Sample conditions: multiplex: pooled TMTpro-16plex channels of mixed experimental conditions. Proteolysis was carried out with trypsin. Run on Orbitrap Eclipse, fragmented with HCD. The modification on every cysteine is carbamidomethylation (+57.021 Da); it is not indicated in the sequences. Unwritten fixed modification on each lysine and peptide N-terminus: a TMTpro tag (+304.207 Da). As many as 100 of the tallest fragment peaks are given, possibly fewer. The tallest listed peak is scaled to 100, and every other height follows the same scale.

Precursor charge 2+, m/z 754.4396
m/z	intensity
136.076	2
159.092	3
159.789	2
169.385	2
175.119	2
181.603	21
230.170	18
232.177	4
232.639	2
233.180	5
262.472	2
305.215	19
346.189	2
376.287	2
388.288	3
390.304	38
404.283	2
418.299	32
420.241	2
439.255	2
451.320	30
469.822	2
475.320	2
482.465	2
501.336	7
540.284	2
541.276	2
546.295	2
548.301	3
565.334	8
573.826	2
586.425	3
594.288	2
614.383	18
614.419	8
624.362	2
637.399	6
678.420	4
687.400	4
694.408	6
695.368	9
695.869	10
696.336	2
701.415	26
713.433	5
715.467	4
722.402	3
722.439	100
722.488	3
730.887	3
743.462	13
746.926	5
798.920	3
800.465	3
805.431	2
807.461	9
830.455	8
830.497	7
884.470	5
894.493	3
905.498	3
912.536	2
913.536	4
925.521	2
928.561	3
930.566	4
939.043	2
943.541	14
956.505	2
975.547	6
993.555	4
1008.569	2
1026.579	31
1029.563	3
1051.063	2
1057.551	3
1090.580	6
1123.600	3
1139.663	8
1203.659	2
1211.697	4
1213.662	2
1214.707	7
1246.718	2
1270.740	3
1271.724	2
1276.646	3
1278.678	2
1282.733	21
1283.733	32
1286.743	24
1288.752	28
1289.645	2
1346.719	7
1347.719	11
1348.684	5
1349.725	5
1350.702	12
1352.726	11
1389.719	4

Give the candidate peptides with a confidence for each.
IM[Oxidation]LESYK 0.99

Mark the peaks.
{"722.44": "precursor-CH4SO(2+)", "390.30": "a1", "418.30": "b1", "1026.58": "y6-CH4SO", "451.32": "y1", "701.42": "y3", "305.22": "tag ion", "614.38": "y2", "943.54": "y5", "743.46": "b4-CH4SO", "807.46": "b4", "614.42": "b3-CH4SO", "565.33": "b2", "830.46": "y4", "501.34": "b2-CH4SO", "830.50": "b5-CH4SO", "1090.58": "y6", "678.42": "b3", "993.56": "b6-CH4SO", "894.49": "b5", "1029.56": "a6", "1057.55": "b6", "136.08": "imm Y"}

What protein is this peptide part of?
COP9 signalosome complex subunit 3 (Cops3, O88543), residues 219 to 225 (shared; other genes: 1).